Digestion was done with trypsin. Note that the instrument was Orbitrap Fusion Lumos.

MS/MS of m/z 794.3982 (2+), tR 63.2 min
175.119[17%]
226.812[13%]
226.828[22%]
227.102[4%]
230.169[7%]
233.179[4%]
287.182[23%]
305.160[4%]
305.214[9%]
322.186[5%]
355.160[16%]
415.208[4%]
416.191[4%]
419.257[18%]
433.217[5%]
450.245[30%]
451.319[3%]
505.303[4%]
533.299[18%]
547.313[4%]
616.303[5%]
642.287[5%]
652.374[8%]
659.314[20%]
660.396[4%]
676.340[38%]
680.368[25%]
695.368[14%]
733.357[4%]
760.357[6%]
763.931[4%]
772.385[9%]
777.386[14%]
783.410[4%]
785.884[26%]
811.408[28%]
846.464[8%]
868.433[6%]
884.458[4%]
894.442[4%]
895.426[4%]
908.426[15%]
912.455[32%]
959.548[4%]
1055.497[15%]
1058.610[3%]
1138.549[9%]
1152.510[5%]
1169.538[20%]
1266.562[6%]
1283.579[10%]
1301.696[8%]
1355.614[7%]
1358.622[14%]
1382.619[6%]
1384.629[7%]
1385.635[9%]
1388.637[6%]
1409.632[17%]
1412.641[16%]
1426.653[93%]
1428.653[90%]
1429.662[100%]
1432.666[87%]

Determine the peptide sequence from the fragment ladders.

The neutral mass is 1586.782 Da for the 2+ precursor at m/z 794.3982.

Reading the y ions from the C-terminus, with water plus a proton (19.018) as the start:
y1 175.119: +156.101 = R
y2 322.186: +147.067 = F
y3 450.245: +128.059 = Q
y5 676.340: +226.095 = tentatively E + P, order unknown
y6 777.386: +101.046 = T
y7 908.426: +131.040 = M
y8 1055.497: +147.071 = F
y9 1169.538: +114.041 = N
How far from the last y ion to MH+? 418.25 = N with the terminal +304.21

Start at 1.007 (a proton) and follow the b series from the N-terminus:
b1 419.257: +418.250 = N with the terminal +304.21
b2 533.299: +114.042 = N
b3 680.368: +147.069 = F
b4 811.408: +131.040 = M
b5 912.455: +101.047 = T
b7 1138.549: +226.094 = tentatively E + P, order unknown
The gap from the last b ion to the whole peptide (MH+, less water) is 431.23, which corresponds to a gap, not read here

Result: (+304.21)-NNFMT<226.094>QFR, incomplete where a mass is shown.

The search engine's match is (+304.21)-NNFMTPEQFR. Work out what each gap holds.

226.094 = PE (calculated 226.095)
Peptide mass: 1586.784 Da (calculated).

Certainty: firm, 99%
Fragment ions: y1+ 175.119, y2-NH3+ 305.160, whole tag 305.214, y2+ 322.186, int PEQ 355.160, b1+ 419.257, y3-NH3+ 433.217, y3+ 450.245, a2+ 505.303, b2+ 533.299, a3+ 652.374, y5-NH3+ 659.314, y5+ 676.340, b3+ 680.368, y6-NH3+ 760.357, y6+ 777.386, a4+ 783.410, precursor-NH3++ 785.884, b4+ 811.408, a5+ 884.458, b5-H2O+ 894.442, b5-NH3+ 895.426, y7+ 908.426, b5+ 912.455, y8+ 1055.497, b7+ 1138.549, y9-NH3+ 1152.510, y9+ 1169.538